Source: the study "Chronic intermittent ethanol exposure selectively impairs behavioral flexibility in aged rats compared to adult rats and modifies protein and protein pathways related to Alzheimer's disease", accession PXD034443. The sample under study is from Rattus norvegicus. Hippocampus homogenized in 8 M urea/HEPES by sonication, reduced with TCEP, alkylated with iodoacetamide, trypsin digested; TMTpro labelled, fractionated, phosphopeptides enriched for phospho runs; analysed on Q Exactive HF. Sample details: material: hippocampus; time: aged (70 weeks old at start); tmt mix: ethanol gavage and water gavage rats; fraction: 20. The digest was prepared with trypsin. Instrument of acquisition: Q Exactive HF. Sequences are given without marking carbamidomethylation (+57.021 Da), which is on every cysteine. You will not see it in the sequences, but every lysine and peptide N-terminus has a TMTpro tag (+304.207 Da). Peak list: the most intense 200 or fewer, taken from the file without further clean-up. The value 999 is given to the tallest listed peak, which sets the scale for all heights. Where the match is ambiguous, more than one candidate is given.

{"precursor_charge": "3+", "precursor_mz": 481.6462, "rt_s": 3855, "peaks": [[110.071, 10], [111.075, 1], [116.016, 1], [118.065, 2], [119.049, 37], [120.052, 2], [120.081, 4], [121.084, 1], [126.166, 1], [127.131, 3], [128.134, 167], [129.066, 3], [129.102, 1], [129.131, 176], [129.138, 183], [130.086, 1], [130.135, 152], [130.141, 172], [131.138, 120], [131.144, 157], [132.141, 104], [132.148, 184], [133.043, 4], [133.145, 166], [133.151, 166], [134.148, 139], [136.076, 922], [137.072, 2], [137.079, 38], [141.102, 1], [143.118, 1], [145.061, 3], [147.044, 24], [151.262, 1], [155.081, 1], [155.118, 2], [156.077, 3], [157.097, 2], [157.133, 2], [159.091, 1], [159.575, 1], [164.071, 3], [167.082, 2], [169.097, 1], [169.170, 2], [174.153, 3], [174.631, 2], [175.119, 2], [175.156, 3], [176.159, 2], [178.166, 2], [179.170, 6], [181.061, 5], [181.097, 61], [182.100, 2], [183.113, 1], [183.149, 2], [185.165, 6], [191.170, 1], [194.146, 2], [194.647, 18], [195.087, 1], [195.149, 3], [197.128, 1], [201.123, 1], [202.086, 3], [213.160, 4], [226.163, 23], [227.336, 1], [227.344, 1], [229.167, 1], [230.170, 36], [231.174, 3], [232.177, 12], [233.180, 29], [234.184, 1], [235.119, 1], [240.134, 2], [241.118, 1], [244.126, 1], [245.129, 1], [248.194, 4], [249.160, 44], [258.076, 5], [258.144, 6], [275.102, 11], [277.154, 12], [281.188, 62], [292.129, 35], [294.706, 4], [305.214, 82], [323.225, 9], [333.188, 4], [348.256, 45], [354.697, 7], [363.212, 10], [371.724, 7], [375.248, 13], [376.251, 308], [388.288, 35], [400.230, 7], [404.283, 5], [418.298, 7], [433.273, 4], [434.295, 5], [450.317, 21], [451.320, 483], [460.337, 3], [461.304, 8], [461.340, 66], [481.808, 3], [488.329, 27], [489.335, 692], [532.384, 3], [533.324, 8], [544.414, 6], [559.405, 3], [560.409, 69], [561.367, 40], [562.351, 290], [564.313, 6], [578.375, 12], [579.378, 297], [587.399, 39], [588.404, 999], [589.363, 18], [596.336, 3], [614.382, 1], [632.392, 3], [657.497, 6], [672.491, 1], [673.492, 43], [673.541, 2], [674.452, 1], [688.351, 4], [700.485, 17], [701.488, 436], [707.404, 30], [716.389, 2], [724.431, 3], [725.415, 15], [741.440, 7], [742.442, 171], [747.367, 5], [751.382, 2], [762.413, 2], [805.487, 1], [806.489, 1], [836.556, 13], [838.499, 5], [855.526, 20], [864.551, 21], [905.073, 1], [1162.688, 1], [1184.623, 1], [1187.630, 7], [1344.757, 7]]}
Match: AIVLYQK
Estimated probability: 99%
Intensity explained: 90%; Bonds covered: 6 of 6; Source protein: Islet cell autoantigen 1 (Ica1, Q63054); Position in protein: 75-81; Organism: Rattus norvegicus; Order not shown by the fragments: none
Identified fragments:
reporter: 127.13
reporter: 128.13
reporter: 129.13
reporter: 129.14
reporter: 130.14
reporter: 130.14
reporter: 131.14
reporter: 131.14
reporter: 132.14
reporter: 132.15
reporter: 133.15
reporter: 133.15
reporter: 134.15
immonium Y: 136.08
immonium Y M+1: 137.08
internal-IV-CO: 185.17
internal-IV: 213.16
y1 2+: 226.16
internal-LY-CO: 249.16
internal-LY: 277.15
internal-YQ: 292.13
whole tag: 305.21
a1: 348.26
y3-NH3 2+: 363.21
y3 2+: 371.72
b1: 376.25
y1-NH3: 434.30
y1: 451.32
a2: 461.34
b2: 489.34
a3: 560.41
y2-H2O: 561.37
y2-NH3: 562.35
y2: 579.38
b3: 588.40
a4: 673.49
b4: 701.49
y3-H2O: 724.43
y3-NH3: 725.42
y3: 742.44
a5: 836.56
y4-NH3: 838.50
y4: 855.53
b5: 864.55